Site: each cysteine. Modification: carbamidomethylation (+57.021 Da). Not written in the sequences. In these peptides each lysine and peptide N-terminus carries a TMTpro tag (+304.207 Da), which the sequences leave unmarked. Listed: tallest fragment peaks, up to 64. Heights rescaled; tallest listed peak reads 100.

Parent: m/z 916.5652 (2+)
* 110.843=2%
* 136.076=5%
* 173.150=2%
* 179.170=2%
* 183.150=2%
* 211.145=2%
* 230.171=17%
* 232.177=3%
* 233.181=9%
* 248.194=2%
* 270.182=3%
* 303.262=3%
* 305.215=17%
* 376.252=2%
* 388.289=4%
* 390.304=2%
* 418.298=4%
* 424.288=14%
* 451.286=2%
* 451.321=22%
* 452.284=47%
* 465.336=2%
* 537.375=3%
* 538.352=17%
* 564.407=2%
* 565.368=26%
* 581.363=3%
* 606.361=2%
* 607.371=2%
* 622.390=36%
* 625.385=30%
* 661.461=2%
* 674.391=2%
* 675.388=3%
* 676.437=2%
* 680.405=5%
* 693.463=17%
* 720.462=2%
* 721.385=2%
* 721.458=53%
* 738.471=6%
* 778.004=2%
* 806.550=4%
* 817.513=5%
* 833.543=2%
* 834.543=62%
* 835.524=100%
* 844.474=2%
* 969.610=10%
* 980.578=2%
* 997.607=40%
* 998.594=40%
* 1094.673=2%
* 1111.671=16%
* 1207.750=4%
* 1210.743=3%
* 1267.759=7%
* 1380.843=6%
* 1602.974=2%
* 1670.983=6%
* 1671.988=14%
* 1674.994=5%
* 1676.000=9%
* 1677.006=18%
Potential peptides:
1. FLGVLYPLSSK (prob. 0.99)
Mods: only the fixed ones
Monoisotopic mass: 1831.1105 Da
Error: +2.9 ppm
Share of listed intensity explained: 81%
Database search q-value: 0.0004
Source protein: S-geranylgeranyl-glutathione receptor P2RY8 (P2RY8, Q86VZ1)
Organism: Homo sapiens
Neutral mass: 1831.116 Da
Peaks accounted for: 136.076 (Imm-Y), 183.150 (internal PL-CO), 211.145 (internal PL), 270.182 (internal LGV), 305.215 (intact tag), 424.288 (a1+), 451.321 (y1+), 452.284 (b1+), 537.375 (a2+), 538.352 (y2+), 565.368 (b2+), 607.371 (y3-H2O+), 622.390 (b3+), 625.385 (y3+), 693.463 (a4+), 720.462 (y4-H2O+), 721.458 (b4+), 738.471 (y4+), 806.550 (a5+), 817.513 (y5-H2O+), 834.543 (b5+), 835.524 (y5+), 969.610 (a6+), 980.578 (y6-H2O+), 997.607 (b6+), 998.594 (y6+), 1111.671 (y7+), 1207.750 (b8+), 1210.743 (y8+), 1267.759 (y9+), 1380.843 (y10+)

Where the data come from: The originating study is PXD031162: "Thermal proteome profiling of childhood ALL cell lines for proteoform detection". Sample species: Homo sapiens. Protein cleavage by trypsin. The spectra come from Q Exactive HF, and fragmentation was by HCD.